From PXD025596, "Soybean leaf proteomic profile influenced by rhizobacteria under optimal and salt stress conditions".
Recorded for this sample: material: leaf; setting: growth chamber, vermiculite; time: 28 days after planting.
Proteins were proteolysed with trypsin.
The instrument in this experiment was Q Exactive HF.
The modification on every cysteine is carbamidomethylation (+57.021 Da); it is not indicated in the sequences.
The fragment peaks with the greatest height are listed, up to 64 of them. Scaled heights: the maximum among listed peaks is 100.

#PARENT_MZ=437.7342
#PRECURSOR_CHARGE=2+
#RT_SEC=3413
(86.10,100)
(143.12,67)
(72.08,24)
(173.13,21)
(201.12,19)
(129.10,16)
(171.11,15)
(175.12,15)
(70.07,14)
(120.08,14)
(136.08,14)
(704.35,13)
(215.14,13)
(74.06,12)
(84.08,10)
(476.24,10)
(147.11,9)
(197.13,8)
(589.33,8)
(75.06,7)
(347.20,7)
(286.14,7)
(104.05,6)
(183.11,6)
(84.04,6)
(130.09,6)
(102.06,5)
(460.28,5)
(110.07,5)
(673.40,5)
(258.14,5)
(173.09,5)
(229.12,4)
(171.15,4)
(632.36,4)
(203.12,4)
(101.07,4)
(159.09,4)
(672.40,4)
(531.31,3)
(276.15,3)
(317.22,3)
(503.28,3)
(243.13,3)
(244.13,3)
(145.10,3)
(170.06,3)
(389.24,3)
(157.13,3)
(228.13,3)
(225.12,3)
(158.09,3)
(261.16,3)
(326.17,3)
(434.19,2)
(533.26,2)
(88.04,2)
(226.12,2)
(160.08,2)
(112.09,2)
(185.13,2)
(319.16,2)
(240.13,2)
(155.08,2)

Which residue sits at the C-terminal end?
R, that is, arginine.

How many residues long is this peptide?
The peptide has 8 residues.

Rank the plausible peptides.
{"GIDIETAR": 0.98}

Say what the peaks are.
mz,ion
74.06,imm. T
84.04,imm. E-H2O
86.10,imm. L/I
88.04,imm. D
102.06,imm. E
112.09,imm. R-NH3
143.12,a2
145.10,int. TA-CO
155.08,int. TA-H2O
158.09,y1-NH3
171.11,b2
173.09,int. TA
175.12,y1
201.12,int. ID-CO
215.14,int. IE-CO
225.12,int. IE-H2O
229.12,int. ID
243.13,int. IE
258.14,a3
286.14,b3
347.20,y3
476.24,y4
589.33,y5
704.35,y6

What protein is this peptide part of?
SUF system FeS cluster assembly SufBD core domain-containing protein (LOC100791104, I1LH06), residues 412 to 419 (other genes whose proteins hold it: 2).